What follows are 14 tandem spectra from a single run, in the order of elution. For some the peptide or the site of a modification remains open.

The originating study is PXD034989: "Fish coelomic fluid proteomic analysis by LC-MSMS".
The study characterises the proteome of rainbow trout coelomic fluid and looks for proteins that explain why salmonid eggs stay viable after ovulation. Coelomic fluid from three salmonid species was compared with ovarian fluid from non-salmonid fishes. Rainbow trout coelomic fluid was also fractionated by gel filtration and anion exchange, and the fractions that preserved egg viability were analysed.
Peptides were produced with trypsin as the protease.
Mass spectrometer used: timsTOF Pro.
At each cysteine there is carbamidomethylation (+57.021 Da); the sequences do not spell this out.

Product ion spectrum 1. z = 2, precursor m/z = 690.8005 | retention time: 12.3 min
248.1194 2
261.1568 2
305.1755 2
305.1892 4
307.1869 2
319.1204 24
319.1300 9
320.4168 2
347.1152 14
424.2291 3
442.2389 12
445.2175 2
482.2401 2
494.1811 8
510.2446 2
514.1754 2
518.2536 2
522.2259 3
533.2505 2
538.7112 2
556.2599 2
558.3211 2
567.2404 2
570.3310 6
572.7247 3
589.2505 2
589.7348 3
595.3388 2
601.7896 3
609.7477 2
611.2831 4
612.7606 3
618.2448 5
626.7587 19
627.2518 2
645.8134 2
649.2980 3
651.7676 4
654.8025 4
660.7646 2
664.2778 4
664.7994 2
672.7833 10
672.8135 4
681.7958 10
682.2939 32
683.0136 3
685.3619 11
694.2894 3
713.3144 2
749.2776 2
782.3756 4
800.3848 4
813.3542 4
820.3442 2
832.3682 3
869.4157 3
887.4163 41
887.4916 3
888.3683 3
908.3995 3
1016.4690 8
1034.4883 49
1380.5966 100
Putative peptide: CWFSDDKHTGK
Probability: 0.99
Close rivals: none
Chemical formula: C60H85N17O19S
Measured neutral mass: 1379.586 Da
Assignments: y3 (305.1755) | a2 (319.1204) | b2 (347.1152) | y4-H2O (424.2291) | y4 (442.2389) | b3 (494.1811) | b8^2+ (538.7112) | y5 (570.3310) | y10-H2O^2+ (601.7896) | precursor-H2O^2+ (681.7958) | precursor-NH3^2+ (682.2939) | y6 (685.3619) | y7-H2O (782.3756) | y7 (800.3848) | y8-H2O (869.4157) | y8 (887.4163) | y9-H2O (1016.4690) | y9 (1034.4883) | precursor (1380.5966)

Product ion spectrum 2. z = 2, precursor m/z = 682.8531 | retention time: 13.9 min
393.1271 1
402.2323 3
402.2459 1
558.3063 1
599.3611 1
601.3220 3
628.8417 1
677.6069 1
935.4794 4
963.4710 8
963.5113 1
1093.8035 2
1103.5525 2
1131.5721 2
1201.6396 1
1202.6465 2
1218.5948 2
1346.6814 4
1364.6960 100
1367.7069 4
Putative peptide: YSCTVRPVPASK
Probability: 0.90
Close rivals: none
Chemical formula: C59H97N17O18S
Measured neutral mass: 1363.692 Da
Assignments: b3-H2O (393.1271) | y4 (402.2323) | y11^2+ (601.3220) | a8 (935.4794) | b8 (963.4710) | b10 (1131.5721) | y11 (1201.6396) | y11 isotope (1202.6465) | b11 (1218.5948) | precursor (1364.6960)

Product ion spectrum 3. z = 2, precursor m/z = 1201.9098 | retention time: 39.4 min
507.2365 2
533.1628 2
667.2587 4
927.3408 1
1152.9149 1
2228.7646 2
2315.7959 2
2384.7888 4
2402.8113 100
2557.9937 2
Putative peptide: SSCSECTSGSSECMWCSNMR
Probability: 0.60
Close rivals: none
Measured neutral mass: 2401.805 Da
Assignments: y4 (507.2365) | b5-H2O (533.1628) | y5 (667.2587) | y18 (2228.7646) | y19 (2315.7959) | precursor (2402.8113)

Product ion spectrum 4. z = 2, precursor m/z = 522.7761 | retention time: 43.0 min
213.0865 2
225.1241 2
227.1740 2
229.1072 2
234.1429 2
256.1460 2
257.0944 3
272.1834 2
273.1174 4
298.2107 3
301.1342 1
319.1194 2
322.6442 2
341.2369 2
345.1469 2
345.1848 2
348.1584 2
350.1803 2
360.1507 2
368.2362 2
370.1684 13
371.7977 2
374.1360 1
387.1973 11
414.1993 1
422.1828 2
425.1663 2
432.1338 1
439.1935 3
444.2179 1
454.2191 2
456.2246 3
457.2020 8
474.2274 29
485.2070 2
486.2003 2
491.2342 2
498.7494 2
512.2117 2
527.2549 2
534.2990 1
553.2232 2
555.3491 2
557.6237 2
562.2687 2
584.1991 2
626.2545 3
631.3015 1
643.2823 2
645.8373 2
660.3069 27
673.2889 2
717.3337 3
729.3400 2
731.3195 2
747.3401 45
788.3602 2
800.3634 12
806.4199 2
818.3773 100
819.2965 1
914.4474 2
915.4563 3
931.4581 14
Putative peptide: LLASWSPDR
Probability: 0.99
Close rivals: none
Chemical formula: C47H73N13O14
Measured neutral mass: 1043.538 Da
Assignments: PD internal (213.0865) | b2 (227.1740) | y4-NH3^2+ (229.1072) | y2-NH3 (273.1174) | b3 (298.2107) | y3-NH3 (370.1684) | y3 (387.1973) | y4-NH3 (457.2020) | y4 (474.2274) | y5-NH3 (643.2823) | y5 (660.3069) | y6 (747.3401) | y7-H2O (800.3634) | y7 (818.3773) | y8 (931.4581)

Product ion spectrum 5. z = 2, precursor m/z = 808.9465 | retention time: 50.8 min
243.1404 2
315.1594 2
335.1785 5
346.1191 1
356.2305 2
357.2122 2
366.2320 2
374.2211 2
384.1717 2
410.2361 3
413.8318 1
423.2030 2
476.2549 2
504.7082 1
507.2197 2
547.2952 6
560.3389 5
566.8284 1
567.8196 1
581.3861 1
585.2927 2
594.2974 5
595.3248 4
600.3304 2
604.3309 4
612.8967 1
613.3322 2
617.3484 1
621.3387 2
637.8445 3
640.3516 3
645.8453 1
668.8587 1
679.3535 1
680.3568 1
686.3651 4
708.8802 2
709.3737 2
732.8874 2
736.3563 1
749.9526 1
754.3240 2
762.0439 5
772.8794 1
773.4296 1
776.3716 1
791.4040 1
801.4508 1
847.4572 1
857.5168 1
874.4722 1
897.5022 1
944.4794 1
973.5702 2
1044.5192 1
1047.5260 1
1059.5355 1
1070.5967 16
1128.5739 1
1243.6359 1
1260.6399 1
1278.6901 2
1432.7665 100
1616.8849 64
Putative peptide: AIPGAHPWQVSVQVK
Probability: 0.90
Close rivals: none
Chemical formula: C75H117N21O19
Measured neutral mass: 1615.878 Da
Assignments: y3-H2O (356.2305) | y3-NH3 (357.2122) | b5 (410.2361) | b6 (547.2952) | y5 (560.3389) | y10-H2O^2+ (595.3248) | y10^2+ (604.3309) | b12-H2O^2+ (613.3322) | b13^2+ (686.3651) | y14^2+ (773.4296) | y9 (1070.5967) | y11 (1278.6901) | y13 (1432.7665) | precursor (1616.8849)

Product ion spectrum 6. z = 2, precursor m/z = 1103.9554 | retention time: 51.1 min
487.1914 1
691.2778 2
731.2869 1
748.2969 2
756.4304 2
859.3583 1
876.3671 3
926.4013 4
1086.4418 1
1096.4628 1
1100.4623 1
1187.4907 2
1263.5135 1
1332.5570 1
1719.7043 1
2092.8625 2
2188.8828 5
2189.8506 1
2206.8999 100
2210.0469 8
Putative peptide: NWDAGFGGAGSSSSPCTETYR
Probability: 0.90
Close rivals: none
Chemical formula: C92H131N27O35S
Measured neutral mass: 2205.896 Da
Assignments: b4 (487.1914) | b6 (691.2778) | b7-NH3 (731.2869) | b7 (748.2969) | b9 (876.3671) | y7 (926.4013) | y9 (1100.4623) | y10 (1187.4907) | b14-H2O (1263.5135) | y20 (2092.8625) | precursor (2206.8999)

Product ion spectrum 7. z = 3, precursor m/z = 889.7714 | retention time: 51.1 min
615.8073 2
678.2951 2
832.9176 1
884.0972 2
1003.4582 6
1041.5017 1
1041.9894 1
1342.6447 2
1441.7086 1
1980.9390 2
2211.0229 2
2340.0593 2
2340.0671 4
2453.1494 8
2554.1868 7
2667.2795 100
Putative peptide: ITLEETECHIVNPKPLDQCNTR
Probability: 0.90
Close rivals: none
Chemical formula: C111H183N33O39S2
Measured neutral mass: 2666.292 Da
Assignments: y5 (678.2951) | b14^2+ (832.9176) | precursor-NH3^3+ (884.0972) | y8 (1003.4582) | y17^2+ (1041.5017) | y11 (1342.6447) | y12 (1441.7086) | y16 (1980.9390) | y18 (2211.0229) | y19 (2340.0671) | y20 (2453.1494) | y21 (2554.1868) | precursor (2667.2795)

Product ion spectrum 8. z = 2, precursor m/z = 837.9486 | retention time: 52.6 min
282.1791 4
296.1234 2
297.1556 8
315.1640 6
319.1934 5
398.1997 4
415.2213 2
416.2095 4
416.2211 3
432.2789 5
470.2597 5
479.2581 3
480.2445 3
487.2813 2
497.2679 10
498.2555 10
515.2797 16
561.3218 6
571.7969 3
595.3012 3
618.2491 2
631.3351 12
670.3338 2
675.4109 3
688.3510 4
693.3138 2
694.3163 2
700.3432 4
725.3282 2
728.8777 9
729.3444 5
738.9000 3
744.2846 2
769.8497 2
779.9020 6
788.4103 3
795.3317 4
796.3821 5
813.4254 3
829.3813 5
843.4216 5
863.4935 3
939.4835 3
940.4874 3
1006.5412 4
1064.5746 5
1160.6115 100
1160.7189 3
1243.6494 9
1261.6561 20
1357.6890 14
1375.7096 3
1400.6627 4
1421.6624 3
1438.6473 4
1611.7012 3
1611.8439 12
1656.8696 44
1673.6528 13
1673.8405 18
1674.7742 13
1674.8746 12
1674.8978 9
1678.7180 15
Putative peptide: VTVNTPGGSSTLEITAK
Probability: 0.99
Close rivals: none
Chemical formula: C71H123N19O27
Measured neutral mass: 1673.883 Da
Assignments: b3-H2O (282.1791) | TVN-H2O internal (297.1556) | TVN internal (315.1640) | y3 (319.1934) | TVNT internal (416.2095) | y4 (432.2789) | a5 (487.2813) | b5-H2O (497.2679) | b5-NH3 (498.2555) | b5 (515.2797) | y5 (561.3218) | y12-H2O^2+ (571.7969) | b6-NH3 (595.3012) | y13^2+ (631.3351) | y14^2+ (688.3510) | y15-H2O^2+ (728.8777) | y16-NH3^2+ (779.9020) | y16^2+ (788.4103) | b9-NH3 (796.3821) | y10 (1006.5412) | y12 (1160.6115) | y13-H2O (1243.6494) | y13 (1261.6561) | y14-H2O (1357.6890) | y14 (1375.7096) | precursor (1674.8746)

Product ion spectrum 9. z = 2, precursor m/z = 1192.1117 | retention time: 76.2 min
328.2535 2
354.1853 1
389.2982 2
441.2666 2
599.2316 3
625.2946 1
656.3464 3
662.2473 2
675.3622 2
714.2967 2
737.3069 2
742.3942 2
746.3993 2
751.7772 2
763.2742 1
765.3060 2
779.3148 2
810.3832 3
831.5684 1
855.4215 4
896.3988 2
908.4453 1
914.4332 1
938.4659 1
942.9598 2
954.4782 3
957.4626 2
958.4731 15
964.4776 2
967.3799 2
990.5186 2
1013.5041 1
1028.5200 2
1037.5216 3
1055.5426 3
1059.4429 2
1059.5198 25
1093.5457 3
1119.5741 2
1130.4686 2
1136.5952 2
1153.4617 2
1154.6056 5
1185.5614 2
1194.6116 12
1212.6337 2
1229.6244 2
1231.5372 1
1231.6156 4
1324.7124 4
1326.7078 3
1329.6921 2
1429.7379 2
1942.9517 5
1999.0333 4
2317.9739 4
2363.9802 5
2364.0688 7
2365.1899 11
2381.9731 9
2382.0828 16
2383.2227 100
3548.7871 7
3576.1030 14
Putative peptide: VVEIQGNDVTVGITPDAGCIIGR
Probability: 0.90
Close rivals: none
Chemical formula: C101H171N29O35S
Measured neutral mass: 2382.209 Da
Assignments: b4 (441.2666) | y13-NH3^2+ (656.3464) | y6 (675.3622) | y7 (746.3993) | b8 (855.4215) | b9 (954.4782) | y9 (958.4731) | y20^2+ (1028.5200) | b10-H2O (1037.5216) | b10 (1055.5426) | y10 (1059.5198) | b11-H2O (1136.5952) | b11 (1154.6056) | b12-NH3 (1194.6116) | y12 (1229.6244) | b13 (1324.7124) | y14 (1429.7379) | y19 (1942.9517) | precursor (2383.2227)

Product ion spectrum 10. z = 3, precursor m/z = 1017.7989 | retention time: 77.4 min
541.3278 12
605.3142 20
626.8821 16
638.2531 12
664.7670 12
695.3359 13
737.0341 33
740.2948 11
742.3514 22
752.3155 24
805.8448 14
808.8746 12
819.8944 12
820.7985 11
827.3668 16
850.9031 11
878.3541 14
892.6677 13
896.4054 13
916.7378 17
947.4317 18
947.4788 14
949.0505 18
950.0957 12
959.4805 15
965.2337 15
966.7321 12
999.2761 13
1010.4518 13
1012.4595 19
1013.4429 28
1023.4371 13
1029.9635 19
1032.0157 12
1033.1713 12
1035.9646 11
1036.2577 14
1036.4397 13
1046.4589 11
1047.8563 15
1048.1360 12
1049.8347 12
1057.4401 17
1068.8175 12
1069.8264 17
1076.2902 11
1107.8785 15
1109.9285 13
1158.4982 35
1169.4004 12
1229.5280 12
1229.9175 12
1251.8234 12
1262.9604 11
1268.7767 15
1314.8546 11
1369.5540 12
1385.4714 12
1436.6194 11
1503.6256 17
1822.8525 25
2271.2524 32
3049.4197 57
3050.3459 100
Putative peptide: LNDILKDM[Oxidation]GVTDAFSDAADFSGM[Oxidation]TEEVK
Probability: 0.60
Close rivals: none
Measured neutral mass: 3050.375 Da
Assignments: y5 (605.3142) | y8 (896.4054) | b18^2+ (947.4317) | b8 (959.4805) | y10 (1158.4982) | y11 (1229.5280) | b17 (1822.8525)

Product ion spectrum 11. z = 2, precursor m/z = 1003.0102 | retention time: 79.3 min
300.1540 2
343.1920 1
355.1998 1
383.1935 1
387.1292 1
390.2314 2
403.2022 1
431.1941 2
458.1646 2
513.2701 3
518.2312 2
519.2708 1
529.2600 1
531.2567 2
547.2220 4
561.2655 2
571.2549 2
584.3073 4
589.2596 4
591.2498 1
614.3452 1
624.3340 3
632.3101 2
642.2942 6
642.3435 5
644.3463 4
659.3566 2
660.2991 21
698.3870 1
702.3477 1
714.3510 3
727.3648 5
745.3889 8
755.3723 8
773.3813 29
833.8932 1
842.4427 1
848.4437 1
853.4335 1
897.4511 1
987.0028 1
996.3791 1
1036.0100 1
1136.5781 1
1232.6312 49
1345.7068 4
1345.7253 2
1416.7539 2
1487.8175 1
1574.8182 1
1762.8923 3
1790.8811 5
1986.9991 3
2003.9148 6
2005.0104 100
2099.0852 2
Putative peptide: LEGMSAALPSSLDTLEAATK
Probability: 0.99
Close rivals: none
Chemical formula: C85H145N21O32S
Measured neutral mass: 2004.006 Da
Assignments: b3 (300.1540) | y4 (390.2314) | a4 (403.2022) | b4 (431.1941) | b5 (518.2312) | y5 (519.2708) | a6 (561.2655) | b6-H2O (571.2549) | b6 (589.2596) | y6-H2O (614.3452) | b7-H2O (642.2942) | b7 (660.2991) | a8 (745.3889) | b8-H2O (755.3723) | b8 (773.3813) | y8 (848.4437) | y17^2+ (853.4335) | y12 (1232.6312) | y13 (1345.7253) | y14 (1416.7539) | y16 (1574.8182) | y18 (1762.8923) | precursor (2005.0104)

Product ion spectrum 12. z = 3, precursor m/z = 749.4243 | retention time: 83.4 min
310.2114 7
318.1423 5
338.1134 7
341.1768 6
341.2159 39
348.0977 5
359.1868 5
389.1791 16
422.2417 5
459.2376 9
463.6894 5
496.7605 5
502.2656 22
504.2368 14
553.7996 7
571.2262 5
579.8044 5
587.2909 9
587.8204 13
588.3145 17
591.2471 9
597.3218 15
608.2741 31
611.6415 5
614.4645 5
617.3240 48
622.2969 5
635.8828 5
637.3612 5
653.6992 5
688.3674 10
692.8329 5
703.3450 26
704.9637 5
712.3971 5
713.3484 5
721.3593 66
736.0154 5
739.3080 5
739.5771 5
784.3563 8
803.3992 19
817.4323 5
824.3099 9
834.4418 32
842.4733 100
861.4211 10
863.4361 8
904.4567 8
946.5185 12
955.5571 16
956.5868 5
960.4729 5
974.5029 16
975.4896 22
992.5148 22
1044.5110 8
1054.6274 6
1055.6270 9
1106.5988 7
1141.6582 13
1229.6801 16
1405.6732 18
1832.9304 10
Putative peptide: QHDAGVLITGLSVLPGYAIPPK
Probability: 0.90
Close rivals: none
Chemical formula: C104H168N26O29
Measured neutral mass: 2245.251 Da
Assignments: VLP internal (310.2114) | PGY internal (318.1423) | y3 (341.2159) | PGYA internal (389.1791) | b9-H2O^2+ (459.2376) | b10^2+ (496.7605) | PGYAI internal (502.2656) | b6-NH3 (591.2471) | b6 (608.2741) | b7-H2O (703.3450) | b7 (721.3593) | b8 (834.4418) | y8 (842.4733) | y9 (955.5571) | b10-H2O (974.5029) | b10-NH3 (975.4896) | b10 (992.5148) | y10 (1054.6274) | y11 (1141.6582)

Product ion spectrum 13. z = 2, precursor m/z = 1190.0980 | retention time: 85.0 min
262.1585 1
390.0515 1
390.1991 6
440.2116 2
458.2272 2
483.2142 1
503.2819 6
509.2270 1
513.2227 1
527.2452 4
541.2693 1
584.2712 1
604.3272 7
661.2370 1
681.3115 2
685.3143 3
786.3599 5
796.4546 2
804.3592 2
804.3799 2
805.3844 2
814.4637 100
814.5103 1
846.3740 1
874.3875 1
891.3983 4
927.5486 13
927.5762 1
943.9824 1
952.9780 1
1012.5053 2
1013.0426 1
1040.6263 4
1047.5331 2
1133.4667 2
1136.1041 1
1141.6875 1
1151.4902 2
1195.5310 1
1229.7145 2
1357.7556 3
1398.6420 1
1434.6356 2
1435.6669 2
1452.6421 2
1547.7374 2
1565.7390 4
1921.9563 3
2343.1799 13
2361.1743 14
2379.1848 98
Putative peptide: DGLATSGTTSMESTLIPLTLENK
Probability: 0.99
Close rivals: none
Chemical formula: C100H171N25O39S
Measured neutral mass: 2378.181 Da
Assignments: y3 (390.1991) | b5-H2O (440.2116) | b5 (458.2272) | y4 (503.2819) | b6-H2O (527.2452) | b7-H2O (584.2712) | y5 (604.3272) | b8-H2O (685.3143) | b9-H2O (786.3599) | y7-H2O (796.4546) | b9 (804.3799) | b9 isotope (805.3844) | y7 (814.4637) | b10 (891.3983) | y8 (927.5486) | y18-NH3^2+ (952.9780) | y9 (1040.6263) | y20^2+ (1047.5331) | b12-H2O (1133.4667) | y10 (1141.6875) | b12 (1151.4902) | y12 (1357.7556) | b15-H2O (1434.6356) | b15 (1452.6421) | b16-H2O (1547.7374) | b16 (1565.7390) | y18 (1921.9563) | precursor (2379.1848)

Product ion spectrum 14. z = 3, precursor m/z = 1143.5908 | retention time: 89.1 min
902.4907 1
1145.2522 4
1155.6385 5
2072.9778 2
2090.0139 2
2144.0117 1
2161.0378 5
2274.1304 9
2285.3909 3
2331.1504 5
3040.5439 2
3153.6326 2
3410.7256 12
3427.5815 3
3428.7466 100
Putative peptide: QFLGQSVDNLHGYLQGGFQAIGPVGGQVLEATK
Probability: 0.60
Close rivals: none
Measured neutral mass: 3427.751 Da
Assignments: y9 (902.4907) | y12 (1155.6385) | b19-NH3 (2072.9778) | b19 (2090.0139) | b20-NH3 (2144.0117) | b20 (2161.0378) | b21 (2274.1304) | b22 (2331.1504) | y30 (3040.5439) | y31 (3153.6326) | precursor (3428.7466)